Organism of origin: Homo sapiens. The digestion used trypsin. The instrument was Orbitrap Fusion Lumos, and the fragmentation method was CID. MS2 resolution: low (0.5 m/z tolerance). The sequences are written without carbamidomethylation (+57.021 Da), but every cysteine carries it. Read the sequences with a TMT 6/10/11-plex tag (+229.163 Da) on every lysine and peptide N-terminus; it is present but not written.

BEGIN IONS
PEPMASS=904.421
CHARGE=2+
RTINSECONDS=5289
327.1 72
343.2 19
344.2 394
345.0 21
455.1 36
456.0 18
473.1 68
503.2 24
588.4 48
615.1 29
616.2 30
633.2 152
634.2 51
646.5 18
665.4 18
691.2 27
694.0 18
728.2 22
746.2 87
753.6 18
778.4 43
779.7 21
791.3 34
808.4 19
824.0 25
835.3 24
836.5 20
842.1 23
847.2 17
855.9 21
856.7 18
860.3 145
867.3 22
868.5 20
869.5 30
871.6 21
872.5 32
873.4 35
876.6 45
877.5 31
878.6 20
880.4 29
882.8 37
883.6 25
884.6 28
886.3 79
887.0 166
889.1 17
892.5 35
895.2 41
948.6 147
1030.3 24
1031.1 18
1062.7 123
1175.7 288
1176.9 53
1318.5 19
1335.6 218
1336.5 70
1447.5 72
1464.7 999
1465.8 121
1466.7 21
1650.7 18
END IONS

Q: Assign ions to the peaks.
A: {"344.2": "y3 +PNN", "473.1": "y4 +E", "633.2": "y5 +C", "746.2": "y6 +L", "860.3": "y7 +N", "1030.3": "y9 +GL", "503.2": "b2 +LC", "691.2": "b4 +MG", "778.4": "b5 +S", "835.3": "b6 +G", "948.6": "b7 +L", "1062.7": "b8 +N", "1175.7": "b9 +L", "1335.6": "b10 +C", "1464.7": "b11 +E", "327.1": "y3-NH3", "455.1": "y4-H2O", "615.1": "y5-H2O", "728.2": "y6-H2O", "1031.1": "y9 M+1", "1176.9": "b9 M+1", "1336.5": "b10 M+1"}

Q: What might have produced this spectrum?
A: LCMGSGLNLCEPNN (prob. 99%)